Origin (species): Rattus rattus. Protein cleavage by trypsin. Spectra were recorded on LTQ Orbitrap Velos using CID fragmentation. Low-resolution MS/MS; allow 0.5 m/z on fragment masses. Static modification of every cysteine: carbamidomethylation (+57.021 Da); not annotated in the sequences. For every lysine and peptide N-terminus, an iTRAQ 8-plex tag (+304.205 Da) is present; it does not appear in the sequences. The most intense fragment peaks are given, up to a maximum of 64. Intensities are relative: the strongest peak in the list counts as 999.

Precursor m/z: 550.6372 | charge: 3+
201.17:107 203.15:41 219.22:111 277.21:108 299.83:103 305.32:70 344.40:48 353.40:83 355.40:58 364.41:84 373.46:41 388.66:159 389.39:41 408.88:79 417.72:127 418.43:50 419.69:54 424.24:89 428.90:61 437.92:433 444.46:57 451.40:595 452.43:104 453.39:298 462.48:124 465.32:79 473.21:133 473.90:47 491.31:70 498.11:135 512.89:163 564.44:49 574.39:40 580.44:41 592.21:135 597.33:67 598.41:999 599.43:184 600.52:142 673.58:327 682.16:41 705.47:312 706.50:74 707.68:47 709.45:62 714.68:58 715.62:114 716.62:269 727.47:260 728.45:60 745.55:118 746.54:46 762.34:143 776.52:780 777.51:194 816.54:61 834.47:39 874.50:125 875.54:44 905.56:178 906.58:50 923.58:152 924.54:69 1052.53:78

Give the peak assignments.
451.40 (y1 +K), 598.41 (y2 +M[Oxidation]), 299.83 (y2^2+), 727.47 (y3 +E), 364.41 (y3^2+), 874.50 (y4 +F), 437.92 (y4^2+), 473.21 (y5^2+ +A), 491.31 (b2 +AD), 705.47 (b4 +TL), 353.40 (b4^2+), 776.52 (b5 +A), 388.66 (b5^2+), 923.58 (b6 +F), 462.48 (b6^2+), 1052.53 (b7 +E), 709.45 (y3-H2O), 574.39 (b3-H2O), 344.40 (b4-H2O^2+), 905.56 (b6-H2O), 453.39 (b6-H2O^2+), 564.44 (a3), 452.43 (y1 M+1), 599.43 (y2 M+1), 706.50 (b4 M+1), 728.45 (y3 M+1), 777.51 (b5 M+1), 875.54 (y4 M+1), 906.58 (b6-H2O M+1), 924.54 (b6 M+1)

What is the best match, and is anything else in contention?
ADTLAFEM[Oxidation]K, probability 99%

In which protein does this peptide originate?
Hook microtubule-tethering protein 1 (Hook1, A0ABK0LH30, Rattus norvegicus), residues 397 to 405; it is shared, with other genes numbering 1.

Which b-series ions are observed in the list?
b2, b4, b5, b6 and b7.

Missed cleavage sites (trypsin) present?
Missed sites: 0.